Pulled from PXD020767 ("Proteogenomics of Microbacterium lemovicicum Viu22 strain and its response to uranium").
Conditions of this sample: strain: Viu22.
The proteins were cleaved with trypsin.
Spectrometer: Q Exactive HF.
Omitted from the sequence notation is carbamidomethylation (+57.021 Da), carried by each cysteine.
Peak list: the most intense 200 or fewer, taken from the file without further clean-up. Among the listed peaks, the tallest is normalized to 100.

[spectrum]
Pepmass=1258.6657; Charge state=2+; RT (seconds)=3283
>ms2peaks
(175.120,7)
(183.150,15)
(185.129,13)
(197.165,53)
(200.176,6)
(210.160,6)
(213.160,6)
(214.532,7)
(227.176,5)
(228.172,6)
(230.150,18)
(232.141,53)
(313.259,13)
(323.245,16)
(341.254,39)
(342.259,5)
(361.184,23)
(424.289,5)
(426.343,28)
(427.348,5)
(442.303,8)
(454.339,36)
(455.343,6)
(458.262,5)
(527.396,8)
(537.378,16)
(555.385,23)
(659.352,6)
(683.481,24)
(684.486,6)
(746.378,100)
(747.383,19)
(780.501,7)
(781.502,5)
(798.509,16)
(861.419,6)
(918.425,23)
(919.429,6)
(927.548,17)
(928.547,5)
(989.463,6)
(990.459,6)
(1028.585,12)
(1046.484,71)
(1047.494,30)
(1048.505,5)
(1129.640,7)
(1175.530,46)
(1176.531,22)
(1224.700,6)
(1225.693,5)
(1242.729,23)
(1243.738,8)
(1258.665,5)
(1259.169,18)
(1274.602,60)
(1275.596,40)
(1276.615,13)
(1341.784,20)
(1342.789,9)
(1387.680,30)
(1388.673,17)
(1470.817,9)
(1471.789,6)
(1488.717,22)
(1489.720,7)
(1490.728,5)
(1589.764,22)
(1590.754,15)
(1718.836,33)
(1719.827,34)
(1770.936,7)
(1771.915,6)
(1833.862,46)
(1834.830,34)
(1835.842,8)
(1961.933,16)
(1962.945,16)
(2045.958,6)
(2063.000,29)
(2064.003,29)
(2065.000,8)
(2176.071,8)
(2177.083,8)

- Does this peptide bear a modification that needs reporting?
  No modification to report.

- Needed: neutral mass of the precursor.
  2515.317 Da. Working: subtract the proton mass 1.00728 from the m/z, then multiply by 2.

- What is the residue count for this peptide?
  Its length is 24 residues.

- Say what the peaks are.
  {"175.120": "y1+", "232.141": "y2+", "361.184": "y3+", "659.352": "y6+", "746.378": "y7+", "861.419": "y8+", "918.425": "y9+", "989.463": "y10+", "1046.484": "y11+", "1175.530": "y12+", "1274.602": "y13+", "1387.680": "y14+", "1488.717": "y15+", "1589.764": "y16+", "1718.836": "y17+", "1833.862": "y18+", "1961.933": "y19+", "2063.000": "y20+", "2176.071": "y21+", "228.172": "b2+", "341.254": "b3+", "454.339": "b4+", "555.385": "b5+", "683.481": "b6+", "798.509": "b7+", "927.548": "b8+", "1028.585": "b9+", "1129.640": "b10+", "1242.729": "b11+", "1341.784": "b12+", "1470.817": "b13+", "1770.936": "b17+", "2045.958": "y20-NH3+", "210.160": "b2-H2O+", "323.245": "b3-H2O+", "537.378": "b5-H2O+", "780.501": "b7-H2O+", "1224.700": "b11-H2O+", "200.176": "a2+", "313.259": "a3+", "426.343": "a4+", "1258.665": "prec++", "213.160": "int VI", "227.176": "int II", "230.150": "int TK", "458.262": "int ITKD", "342.259": "b3+ iso1", "427.348": "a4+ iso1", "455.343": "b4+ iso1", "684.486": "b6+ iso1", "747.383": "y7+ iso1", "781.502": "b7-H2O+ iso1", "919.429": "y9+ iso1", "928.547": "b8+ iso1", "990.459": "y10+ iso1", "1047.494": "y11+ iso1", "1048.505": "y11+ iso2", "1176.531": "y12+ iso1", "1225.693": "b11-H2O+ iso1", "1243.738": "b11+ iso1", "1275.596": "y13+ iso1", "1342.789": "b12+ iso1", "1388.673": "y14+ iso1", "1489.720": "y15+ iso1", "1490.728": "y15+ iso2", "1590.754": "y16+ iso1", "1719.827": "y17+ iso1", "1962.945": "y19+ iso1", "2064.003": "y20+ iso1", "2065.000": "y20+ iso2", "2177.083": "y21+ iso1"}

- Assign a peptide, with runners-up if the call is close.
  {"KVIITKDETTIVEGAGDSGQIEGR": "near certain, 99%"}

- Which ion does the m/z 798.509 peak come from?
  m/z 798.509 is b7+: the first 7 residues (KVIITKD), charge 1+.

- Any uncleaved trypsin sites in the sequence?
  The sequence shows 2: after K1 and K6.

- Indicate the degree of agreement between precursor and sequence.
  +1.5 ppm, based on a calculated m/z of 1258.6638.

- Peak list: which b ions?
  b2, b3, b4, b5, b6, b7, b8, b9, b10, b11, b12, b13 and b17.